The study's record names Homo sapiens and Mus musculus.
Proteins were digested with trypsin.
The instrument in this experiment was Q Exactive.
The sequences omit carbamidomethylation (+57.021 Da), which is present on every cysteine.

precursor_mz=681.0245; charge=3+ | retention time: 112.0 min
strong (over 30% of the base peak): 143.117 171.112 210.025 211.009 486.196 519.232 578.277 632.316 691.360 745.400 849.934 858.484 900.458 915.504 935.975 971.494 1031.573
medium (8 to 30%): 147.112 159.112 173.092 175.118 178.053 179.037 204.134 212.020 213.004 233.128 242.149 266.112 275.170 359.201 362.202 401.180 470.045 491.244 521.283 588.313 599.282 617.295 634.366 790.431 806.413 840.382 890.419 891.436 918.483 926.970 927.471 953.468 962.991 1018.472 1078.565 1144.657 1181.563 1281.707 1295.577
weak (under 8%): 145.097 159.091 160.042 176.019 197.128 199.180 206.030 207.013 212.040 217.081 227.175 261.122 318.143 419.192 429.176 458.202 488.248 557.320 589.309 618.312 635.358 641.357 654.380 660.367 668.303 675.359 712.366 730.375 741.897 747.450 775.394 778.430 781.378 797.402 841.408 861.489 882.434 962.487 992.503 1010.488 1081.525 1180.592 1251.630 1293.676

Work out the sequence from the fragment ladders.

The precursor's neutral mass is 2040.052 Da, given m/z 681.0245 and charge 3+.

With water plus a proton (19.018) as the starting point, the y ladder from the C-terminus reads:
y1 147.112: +128.094 = K
y2 204.134: +57.022 = G
y3 275.170: +71.036 = A
y4 362.202: +87.032 = S
y5 491.244: +129.042 = E
y6 578.277: +87.033 = S
y7 691.360: +113.083 = L/I
y8 790.431: +99.071 = V
y9 918.483: +128.052 = Q
y10 1031.573: +113.090 = L/I
y11 1144.657: +113.084 = L/I
y12 1281.707: +137.050 = H
Interval from the last y ion to the full peptide (MH+): 759.35 = an open gap

We read the b series from the N-terminus, starting from a proton (1.007):
b2 171.112: +170.105 = a gap that fits A + V, or G + L/I (order open)
b3 242.149: +71.037 = A
b ion 1010.488: +768.339 = an open gap
b ion 1251.630: +241.142 = a gap that fits L/I + Q (order open)

Across the two ladders, b 242.149 to the complement of y 1281.707: 518.21 = an open gap

What the steps support is (170.105 Da)A(518.21 Da)HLLQVLSESAGK; they leave the rest open. Mass does not tell L from I, so L stands for either.

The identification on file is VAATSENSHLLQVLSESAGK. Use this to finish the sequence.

- VA: calculated 170.106, observed 170.105
- TSENS: calculated 518.197, observed 518.21
The peptide's calculated mass is 2040.049 Da.

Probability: 0.99
Matched peaks:
| m/z | ion |
|---|---|
| 147.112 | y1 |
| 204.134 | y2 |
| 275.170 | y3 |
| 362.202 | y4 |
| 491.244 | y5 |
| 578.277 | y6 |
| 691.360 | y7 |
| 790.431 | y8 |
| 918.483 | y9 |
| 1031.573 | y10 |
| 1144.657 | y11 |
| 1281.707 | y12 |
| 641.357 | y12++ |
| 741.897 | y14++ |
| 806.413 | y15++ |
| 849.934 | y16++ |
| 900.458 | y17++ |
| 935.975 | y18++ |
| 971.494 | y19++ |
| 171.112 | b2 |
| 242.149 | b3 |
| 1010.488 | b10 |
| 1251.630 | b12 |
| 173.092 | y4-NH3++ |
| 926.970 | y18-H2O++ |
| 962.487 | y19-H2O++ |
| 143.117 | a2 |
| 199.180 | int. LL-CO |
| 217.081 | int. SE |
| 227.175 | int. LL |
| 927.471 | y18-H2O++ iso1 |
| 962.991 | y19-H2O++ iso1 |